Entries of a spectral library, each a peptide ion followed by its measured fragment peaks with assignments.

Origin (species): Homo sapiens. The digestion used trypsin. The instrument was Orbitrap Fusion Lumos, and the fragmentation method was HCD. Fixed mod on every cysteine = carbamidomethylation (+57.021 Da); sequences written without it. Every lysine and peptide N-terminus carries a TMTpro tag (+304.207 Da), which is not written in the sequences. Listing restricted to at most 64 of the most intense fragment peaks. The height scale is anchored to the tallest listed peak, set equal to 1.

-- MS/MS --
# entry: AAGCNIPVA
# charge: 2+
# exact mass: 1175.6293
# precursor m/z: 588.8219
110.071 = 0.02 | 120.081 = 0.02 | 169.134 = 0.50 = internal-PV-CO | 178.403 = 0.02 | 178.409 = 0.30 | 184.072 = 0.02 | 189.123 = 0.06 = y2 | 197.128 = 0.37 = internal-PV | 200.139 = 0.02 | 230.170 = 0.04 |
235.111 = 0.04 | 242.113 = 0.02 | 252.659 = 0.04 | 253.122 = 0.11 | 261.172 = 0.05 | 275.081 = 0.03 = internal-CN | 286.176 = 0.52 = y3 | 287.169 = 0.04 | 305.214 = 0.04 = whole tag | 320.193 = 0.10 |
321.681 = 0.02 | 323.225 = 0.02 | 324.159 = 0.12 | 332.674 = 0.03 | 353.198 = 0.02 | 361.711 = 0.06 | 365.725 = 0.02 | 375.709 = 0.04 | 376.252 = 0.14 = b1 | 402.732 = 0.03 |
406.262 = 0.02 | 411.246 = 0.03 | 423.728 = 0.02 | 425.243 = 0.03 | 437.242 = 0.02 | 446.238 = 0.04 | 447.289 = 0.18 = b2 | 451.321 = 0.07 | 504.310 = 0.19 = b3 | 519.346 = 0.03 |
521.338 = 0.02 | 538.352 = 0.02 | 573.332 = 0.09 | 580.363 = 0.03 | 636.346 = 0.03 = a4 | 640.326 = 0.06 | 646.403 = 0.02 | 647.405 = 0.06 | 664.341 = 0.21 = b4 | 687.374 = 0.07 |
739.395 = 0.05 | 740.396 = 0.10 | 748.451 = 0.02 | 750.388 = 0.14 = a5 | 778.383 = 1.00 = b5 | 805.473 = 0.02 | 846.446 = 0.02 | 847.477 = 0.03 | 853.479 = 0.07 | 863.472 = 0.25 = a6 |
891.467 = 0.27 = b6 | 1015.495 = 0.02 | 1021.512 = 0.02 | 1046.580 = 0.03
Assignment confidence: 99%

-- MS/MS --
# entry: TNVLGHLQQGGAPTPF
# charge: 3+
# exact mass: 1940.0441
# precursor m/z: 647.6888
110.071 = 0.14 = H immonium | 120.081 = 0.03 = F immonium | 136.076 = 0.04 | 167.093 = 0.02 | 171.113 = 0.06 = internal-LG | 178.409 = 0.51 | 181.097 = 0.05 = internal-PT-H2O | 199.108 = 0.04 = internal-PT | 209.092 = 0.04 | 230.170 = 0.03 |
263.139 = 1.00 = y2 | 305.215 = 0.03 = whole tag | 354.141 = 0.03 | 359.715 = 0.02 | 374.171 = 0.03 | 443.229 = 0.03 = y4-H2O | 449.776 = 0.10 | 450.277 = 0.11 | 451.320 = 0.11 | 463.773 = 0.19 = b6^2 |
464.274 = 0.23 | 506.318 = 0.03 | 506.820 = 0.03 | 520.313 = 0.11 | 520.817 = 0.13 | 528.828 = 0.04 | 567.800 = 0.09 | 570.848 = 0.03 | 581.363 = 0.03 | 582.366 = 0.03 |
584.345 = 0.12 = b8^2 | 584.846 = 0.20 | 591.379 = 0.03 = a3 | 592.858 = 0.02 | 593.359 = 0.05 | 619.374 = 0.10 = b3 | 676.884 = 0.03 = b10^2 | 677.386 = 0.08 | 691.900 = 0.03 | 694.446 = 0.05 |
696.883 = 0.04 = b11-NH3^2 | 697.385 = 0.07 | 705.396 = 0.10 = b11^2 | 705.896 = 0.36 | 718.906 = 0.02 | 727.418 = 0.10 | 732.406 = 0.03 = b12-NH3^2 | 732.458 = 0.10 = b4 | 732.902 = 0.05 = b12-NH3^2 M+1 | 740.914 = 0.08 = b12^2 |
741.415 = 0.23 | 749.369 = 0.03 | 789.479 = 0.21 = b5 | 808.531 = 0.03 | 809.536 = 0.03 | 831.459 = 0.03 | 831.961 = 0.04 | 898.541 = 0.03 = a6 | 899.542 = 0.04 | 926.538 = 0.10 = b6 |
927.540 = 0.10 = b6 M+1 | 968.465 = 0.03 | 1039.622 = 0.06 = b7 | 1139.652 = 0.02
Assignment confidence: 99%

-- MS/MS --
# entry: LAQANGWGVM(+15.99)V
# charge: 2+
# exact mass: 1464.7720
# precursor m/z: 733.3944
110.072 = 0.06 | 155.118 = 0.06 | 157.097 = 0.05 | 159.092 = 0.41 = W immonium | 166.086 = 0.16 | 173.092 = 0.09 | 178.405 = 0.36 | 178.411 = 0.54 | 201.123 = 0.63 = y2-CH4SO | 219.116 = 0.31 |
230.170 = 0.10 | 244.108 = 0.08 | 247.111 = 0.23 = y2-H2O | 265.122 = 1.00 = y2 | 301.130 = 0.05 = internal-GWG | 304.133 = 0.23 = internal-GVM(+15.99) | 305.215 = 0.11 = whole tag | 309.202 = 0.05 | 323.225 = 0.06 | 364.190 = 0.10 = y3 |
378.751 = 0.09 | 384.167 = 0.05 | 390.304 = 0.12 = a1 | 418.299 = 0.44 = b1 | 430.252 = 0.20 | 430.754 = 0.24 | 451.320 = 0.15 | 478.269 = 0.05 | 489.336 = 0.35 = b2 | 500.786 = 0.12 |
501.282 = 0.20 | 515.279 = 0.05 | 542.798 = 0.05 | 543.295 = 0.13 = y5-CH4SO | 551.802 = 0.19 | 552.304 = 0.39 | 558.278 = 0.06 | 589.400 = 0.07 = a3 | 616.436 = 0.06 | 617.395 = 0.51 = b3 |
688.432 = 0.29 = b4 | 701.926 = 0.06 | 705.456 = 0.06 | 802.475 = 0.30 = b5 | 842.485 = 0.07 | 859.496 = 0.46 = b6 | 860.498 = 0.55 | 956.512 = 0.09 | 957.514 = 0.10 | 973.539 = 0.13 |
974.540 = 0.20 | 1001.559 = 0.09 | 1017.581 = 0.14 = a7 | 1018.582 = 0.30 | 1029.552 = 0.06 | 1045.573 = 0.08 = b7 | 1046.577 = 0.23 | 1085.571 = 0.12 = b8-NH3 | 1086.572 = 0.22 | 1102.596 = 0.23 = b8 |
1103.598 = 0.57 | 1174.671 = 0.08 | 1201.663 = 0.05 = b9 | 1202.666 = 0.12
Assignment confidence: 99%

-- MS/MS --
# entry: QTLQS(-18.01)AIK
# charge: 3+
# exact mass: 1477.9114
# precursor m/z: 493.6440
110.071 = 0.24 | 120.081 = 0.10 | 175.119 = 0.08 | 178.405 = 0.31 | 178.412 = 0.17 | 198.087 = 0.05 = internal-QS(-18.01) | 203.143 = 0.04 | 223.119 = 0.04 | 224.103 = 0.15 | 230.170 = 0.08 |
233.180 = 0.04 | 241.130 = 0.06 | 244.661 = 0.06 | 258.659 = 0.10 | 267.109 = 0.04 | 301.203 = 0.09 | 305.215 = 0.30 = whole tag | 315.201 = 0.05 | 322.242 = 0.05 | 323.225 = 0.15 |
337.187 = 0.06 | 388.288 = 0.18 | 390.304 = 0.04 | 405.279 = 0.04 = a1 | 407.760 = 0.05 = y5-H2O^2 | 418.299 = 0.19 | 422.747 = 0.07 | 425.262 = 0.05 | 433.274 = 0.53 = b1 | 434.257 = 0.04 |
435.755 = 0.10 | 444.268 = 0.12 | 450.318 = 0.04 | 451.321 = 0.84 = y1 | 461.305 = 0.13 | 490.296 = 0.10 | 503.316 = 0.08 | 506.327 = 0.09 = a2 | 516.311 = 0.23 = b2-H2O | 517.368 = 0.21 |
528.319 = 0.04 | 533.319 = 0.04 | 534.322 = 1.00 = b2 | 535.301 = 0.04 | 536.308 = 0.05 | 564.405 = 0.29 = y2 | 571.333 = 0.05 | 574.390 = 0.04 | 616.436 = 0.13 | 619.411 = 0.10 = a3 |
629.396 = 0.09 = b3-H2O | 635.442 = 0.08 = y3 | 647.406 = 0.43 = b3 | 682.370 = 0.08 | 683.372 = 0.12 | 699.437 = 0.06 | 704.464 = 0.11 = y4 | 732.459 = 0.05 | 775.463 = 0.05 = b4 | 787.501 = 0.04 |
815.496 = 0.14 = y5-NH3 | 832.522 = 0.06 = y5 | 833.509 = 0.04 | 916.511 = 0.04
Assignment confidence: 90%

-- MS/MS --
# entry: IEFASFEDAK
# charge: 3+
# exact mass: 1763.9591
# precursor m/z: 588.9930
110.071 = 0.03 | 120.081 = 1.00 = F immonium | 136.076 = 0.02 | 141.066 = 0.02 = internal-AS-H2O | 159.077 = 0.04 = internal-AS | 178.409 = 0.15 | 207.113 = 0.22 = internal-SF-CO | 227.066 = 0.03 = internal-ED-H2O | 230.170 = 0.06 | 233.180 = 0.02 |
235.108 = 0.08 = internal-SF | 245.077 = 0.03 = internal-ED | 249.124 = 0.08 = internal-EF-CO | 252.098 = 0.02 | 261.682 = 0.04 = y2^2 | 277.118 = 0.12 = internal-EF | 288.134 = 0.09 | 305.215 = 0.08 = whole tag | 323.225 = 0.03 | 347.709 = 0.02 |
364.150 = 0.02 = internal-SFE | 383.228 = 0.04 | 388.288 = 0.06 | 390.304 = 0.06 = a1 | 392.145 = 0.08 = internal-FED | 417.738 = 0.06 | 418.299 = 0.24 = b1 | 420.242 = 0.02 | 426.744 = 0.03 | 450.318 = 0.03 |
451.321 = 0.65 = y1 | 477.275 = 0.06 | 479.177 = 0.03 = internal-SFED | 519.347 = 0.03 = a2 | 521.355 = 0.02 | 522.358 = 0.46 = y2 | 533.326 = 0.02 | 546.339 = 0.02 | 547.342 = 0.55 = b2 | 619.374 = 0.04 = y3-H2O |
636.382 = 0.02 | 637.385 = 0.60 = y3 | 644.394 = 0.02 | 666.415 = 0.09 = a3 | 676.400 = 0.02 = b3-H2O | 693.409 = 0.02 | 694.410 = 0.53 = b3 | 737.452 = 0.06 = a4 | 748.416 = 0.11 = y4-H2O | 758.437 = 0.09 |
765.447 = 0.46 = b4 | 766.428 = 0.26 = y4 | 824.484 = 0.05 = a5 | 830.477 = 0.02 | 833.466 = 0.03 | 834.468 = 0.68 = b5-H2O | 851.476 = 0.02 | 852.479 = 0.50 = b5 | 857.505 = 0.03 | 913.495 = 0.04 = y5 |
971.552 = 0.03 = a6 | 981.536 = 0.05 = b6-H2O | 999.546 = 0.04 = b6 | 1000.531 = 0.03 = y6
Assignment confidence: 99%

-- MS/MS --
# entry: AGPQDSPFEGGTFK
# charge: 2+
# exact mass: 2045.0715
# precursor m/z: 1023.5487
138.055 = 0.04 | 178.405 = 0.84 | 178.411 = 1.00 | 179.170 = 0.04 | 182.144 = 0.04 | 199.789 = 0.05 | 204.087 = 0.04 | 209.078 = 0.04 | 225.414 = 0.04 | 230.170 = 0.17 |
233.180 = 0.09 | 247.936 = 0.04 | 305.215 = 0.12 = whole tag | 376.252 = 0.34 = b1 | 420.242 = 0.08 | 433.274 = 0.11 = b2 | 451.320 = 0.32 = y1 | 494.448 = 0.04 | 533.325 = 0.06 | 598.388 = 0.11 = y2 |
630.390 = 0.05 = a4 | 646.410 = 0.06 | 658.386 = 0.08 = b4 | 756.457 = 0.09 = y4 | 759.491 = 0.05 | 773.412 = 0.52 = b5 | 813.479 = 0.32 = y5 | 832.451 = 0.05 = a6 | 842.429 = 0.07 = b6-H2O | 860.443 = 0.30 = b6 |
874.539 = 0.04 | 929.781 = 0.06 | 942.521 = 0.11 = y6 | 991.558 = 0.19 | 1005.509 = 0.04 | 1014.547 = 0.08 = precursor-H2O^2 | 1112.538 = 0.05 | 1117.549 = 0.06 | 1155.781 = 0.04 | 1168.629 = 0.06 = y8-H2O |
1186.642 = 0.42 = y8 | 1233.607 = 0.14 = b9 | 1273.674 = 0.38 = y9 | 1290.625 = 0.08 = b10 | 1315.602 = 0.04 | 1388.703 = 0.10 = y10 | 1430.513 = 0.04 | 1562.597 = 0.04 | 1567.761 = 0.05 | 1595.774 = 0.07 = b13 |
1613.800 = 0.06 = y12 | 1617.102 = 0.04 | 1670.833 = 0.19 = y13 | 1741.871 = 0.07 | 1822.221 = 0.07 | 1822.417 = 0.07 | 1826.997 = 0.05 | 1867.933 = 0.10 | 1872.953 = 0.06 | 1883.950 = 0.08 |
1884.945 = 0.22 | 1886.925 = 0.07 | 1888.959 = 0.10 | 1889.958 = 0.21
Assignment confidence: 90%